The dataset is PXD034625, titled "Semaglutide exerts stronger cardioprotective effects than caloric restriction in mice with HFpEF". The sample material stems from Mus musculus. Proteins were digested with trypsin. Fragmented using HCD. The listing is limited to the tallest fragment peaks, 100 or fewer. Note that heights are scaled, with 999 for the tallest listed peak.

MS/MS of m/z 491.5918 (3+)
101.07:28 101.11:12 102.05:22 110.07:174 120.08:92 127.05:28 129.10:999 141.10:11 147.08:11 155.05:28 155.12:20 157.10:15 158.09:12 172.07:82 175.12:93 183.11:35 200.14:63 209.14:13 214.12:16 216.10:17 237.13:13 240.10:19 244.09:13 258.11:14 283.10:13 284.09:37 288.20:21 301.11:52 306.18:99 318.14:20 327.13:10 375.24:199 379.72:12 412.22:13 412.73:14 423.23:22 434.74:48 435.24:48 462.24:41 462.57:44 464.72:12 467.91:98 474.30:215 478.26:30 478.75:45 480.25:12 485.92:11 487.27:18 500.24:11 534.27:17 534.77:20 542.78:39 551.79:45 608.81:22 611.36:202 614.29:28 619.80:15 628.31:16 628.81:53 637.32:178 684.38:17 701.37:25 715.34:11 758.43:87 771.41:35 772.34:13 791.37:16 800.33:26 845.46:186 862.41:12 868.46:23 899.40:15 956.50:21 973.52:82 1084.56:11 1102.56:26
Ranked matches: {"AKGNEQSFHVSLR": 0.99}
Calculated mass: 1471.7532 Da
Mass error: +0.3 ppm
Share of listed intensity explained: 61%
Bond coverage: 12 of 12
Order taken from the database: none
Fragment annotation:
immonium Q: 101.07
immonium K: 101.11
immonium E: 102.05
immonium H: 110.07
b3-H2O(2+): 120.08
y1-NH3: 158.09
GN internal: 172.07
y1: 175.12
b2-NH3: 183.11
b2: 200.14
HV-CO internal: 209.14
QS internal: 216.10
HV internal: 237.13
EQ-H2O internal: 240.10
NE internal: 244.09
EQ internal: 258.11
GNE-H2O internal: 283.10
y2: 288.20
GNE internal: 301.11
y5(2+): 306.18
y3: 375.24
y6(2+): 379.72
y7(2+): 423.23
y12(3+): 467.91
y4: 474.30
y8-H2O(2+): 478.26
y8-NH3(2+): 478.75
prec-NH3(3+): 485.92
y8(2+): 487.27
y9-H2O(2+): 542.78
y9(2+): 551.79
y10(2+): 608.81
y5: 611.36
b6: 628.31
y11-NH3(2+): 628.81
y11(2+): 637.32
y12(2+): 701.37
b7: 715.34
y6: 758.43
y7: 845.46
b8: 862.41
y8-NH3: 956.50
y8: 973.52
y9-H2O: 1084.56
y9: 1102.56